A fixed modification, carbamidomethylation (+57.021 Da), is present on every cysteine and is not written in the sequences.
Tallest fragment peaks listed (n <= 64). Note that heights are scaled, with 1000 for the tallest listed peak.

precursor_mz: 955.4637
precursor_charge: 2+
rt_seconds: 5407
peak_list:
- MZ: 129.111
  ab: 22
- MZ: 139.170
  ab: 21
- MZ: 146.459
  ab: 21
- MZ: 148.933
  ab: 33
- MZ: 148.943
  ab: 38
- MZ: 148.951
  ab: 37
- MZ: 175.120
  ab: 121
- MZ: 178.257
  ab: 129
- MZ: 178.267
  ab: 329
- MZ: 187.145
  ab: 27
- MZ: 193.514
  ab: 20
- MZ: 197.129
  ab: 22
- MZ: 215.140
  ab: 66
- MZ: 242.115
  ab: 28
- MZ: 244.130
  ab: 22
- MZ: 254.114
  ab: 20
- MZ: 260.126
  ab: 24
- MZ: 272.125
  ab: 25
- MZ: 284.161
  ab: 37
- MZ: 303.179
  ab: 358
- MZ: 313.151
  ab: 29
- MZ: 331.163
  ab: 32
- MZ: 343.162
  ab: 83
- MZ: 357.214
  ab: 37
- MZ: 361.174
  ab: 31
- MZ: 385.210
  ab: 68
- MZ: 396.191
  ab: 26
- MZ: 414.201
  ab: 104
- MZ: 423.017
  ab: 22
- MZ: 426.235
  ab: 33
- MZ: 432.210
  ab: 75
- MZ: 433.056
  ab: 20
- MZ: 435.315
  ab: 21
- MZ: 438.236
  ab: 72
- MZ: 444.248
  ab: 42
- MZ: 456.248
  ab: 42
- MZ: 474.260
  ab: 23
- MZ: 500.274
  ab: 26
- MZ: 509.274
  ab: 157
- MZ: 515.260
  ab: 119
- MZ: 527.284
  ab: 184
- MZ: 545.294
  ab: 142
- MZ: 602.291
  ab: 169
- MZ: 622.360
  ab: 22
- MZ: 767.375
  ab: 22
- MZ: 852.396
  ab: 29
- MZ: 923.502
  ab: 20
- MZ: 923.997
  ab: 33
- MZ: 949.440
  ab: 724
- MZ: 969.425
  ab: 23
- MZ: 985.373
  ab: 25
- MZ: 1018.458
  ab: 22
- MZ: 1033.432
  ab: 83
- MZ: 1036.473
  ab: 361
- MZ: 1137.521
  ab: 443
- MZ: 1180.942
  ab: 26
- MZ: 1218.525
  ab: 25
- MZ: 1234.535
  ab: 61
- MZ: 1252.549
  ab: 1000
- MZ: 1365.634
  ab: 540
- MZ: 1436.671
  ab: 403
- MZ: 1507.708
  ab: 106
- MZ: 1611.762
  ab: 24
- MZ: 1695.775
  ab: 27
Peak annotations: 175.120 (y1 +R), 303.179 (y3 +GA), 515.260 (y5 +PD), 602.291 (y6 +S), 852.396 (y8 +SY), 949.440 (y9 +P), 1036.473 (y10 +S), 1137.521 (y11 +T), 1252.549 (y12 +D), 1365.634 (y13 +I), 1436.671 (y14 +A), 1507.708 (y15 +A), 1695.775 (y17 +ST), 215.140 (b2 +LT), 474.260 (b5 +STA), 545.294 (b6 +A), 1018.458 (y10-H2O), 1234.535 (y12-H2O), 197.129 (b2-H2O), 284.161 (b3-H2O), 385.210 (b4-H2O), 456.248 (b5-H2O), 527.284 (b6-H2O), 187.145 (a2), 242.115 (int STA-H2O), 244.130 (int TAA), 254.114 (int SPS-H2O), 260.126 (int STA), 272.125 (int SPS), 331.163 (int STAA), 357.214 (int TAAI), 361.174 (int TSTA)
Interpretation: LTSTAAIDTSPSYSPDGAR (confident, 99%)
Mods: none | Theoretical neutral mass: 1908.9065 Da | Precursor mass error: +3.3 ppm | Source protein: Tol-Pal system protein TolB (tolB, Q2K4L8) | Stretches of unproven order: L1-T2, S3-T4, S12-Y13, P15-D16, G17-A18

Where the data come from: The sample material stems from Rhizobium etli CFN 42. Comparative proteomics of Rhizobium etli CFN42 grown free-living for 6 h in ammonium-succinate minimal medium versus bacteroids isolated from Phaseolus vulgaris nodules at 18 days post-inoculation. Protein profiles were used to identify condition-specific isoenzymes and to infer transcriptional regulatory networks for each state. Cleavage enzyme: trypsin. Spectra from LTQ, fragmentation method HCD.